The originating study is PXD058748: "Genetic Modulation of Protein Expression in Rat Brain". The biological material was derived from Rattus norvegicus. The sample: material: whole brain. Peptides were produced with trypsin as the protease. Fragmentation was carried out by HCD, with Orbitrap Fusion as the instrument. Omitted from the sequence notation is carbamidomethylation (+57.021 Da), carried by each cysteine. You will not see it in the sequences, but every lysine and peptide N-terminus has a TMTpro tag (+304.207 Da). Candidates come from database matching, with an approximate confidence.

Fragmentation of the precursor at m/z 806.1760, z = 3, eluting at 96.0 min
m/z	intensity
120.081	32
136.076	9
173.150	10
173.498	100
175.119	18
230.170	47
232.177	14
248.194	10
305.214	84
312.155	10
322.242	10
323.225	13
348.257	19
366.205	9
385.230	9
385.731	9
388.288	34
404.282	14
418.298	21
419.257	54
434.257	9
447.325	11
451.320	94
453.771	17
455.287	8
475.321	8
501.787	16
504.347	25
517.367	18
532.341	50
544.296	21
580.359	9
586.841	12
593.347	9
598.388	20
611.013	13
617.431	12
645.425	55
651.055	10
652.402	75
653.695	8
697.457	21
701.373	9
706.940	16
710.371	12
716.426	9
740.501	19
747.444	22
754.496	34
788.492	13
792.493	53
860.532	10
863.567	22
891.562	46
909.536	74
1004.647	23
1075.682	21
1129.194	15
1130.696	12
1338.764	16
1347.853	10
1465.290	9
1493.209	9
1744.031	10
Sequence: NILFVIAKPDVFK - 99%
Modifications: only the fixed ones
Chemical formula: C98[13C]21H193N19[15N]6O26
Monoisotopic mass: 2415.5075 Da
Labelled peaks:
120.081	32	imm(F)
136.076	9	?
173.150	10	?
173.498	100	?
175.119	18	?
230.170	47	?
232.177	14	?
248.194	10	?
305.214	84	tag ion
312.155	10	internal PDV
322.242	10	?
323.225	13	?
348.257	19	?
366.205	9	?
385.230	9	?
385.731	9	?
388.288	34	?
404.282	14	?
418.298	21	?
419.257	54	b1
434.257	9	?
447.325	11	?
451.320	94	y1
453.771	17	?
455.287	8	?
475.321	8	?
501.787	16	?
504.347	25	a2
517.367	18	?
532.341	50	b2
544.296	21	?
580.359	9	?
586.841	12	?
593.347	9	?
598.388	20	y2
611.013	13	?
617.431	12	a3
645.425	55	b3
651.055	10	?
652.402	75	?
653.695	8	?
697.457	21	y3
701.373	9	?
706.940	16	y7++
710.371	12	?
716.426	9	internal AKPD
740.501	19	?
747.444	22	?
754.496	34	b8++
788.492	13	?
792.493	53	b4
860.532	10	b10++
863.567	22	a5
891.562	46	b5
909.536	74	y5
1004.647	23	b6
1075.682	21	b7
1129.194	15	?
1130.696	12	?
1338.764	16	?
1347.853	10	?
1465.290	9	?
1493.209	9	?
1744.031	10	?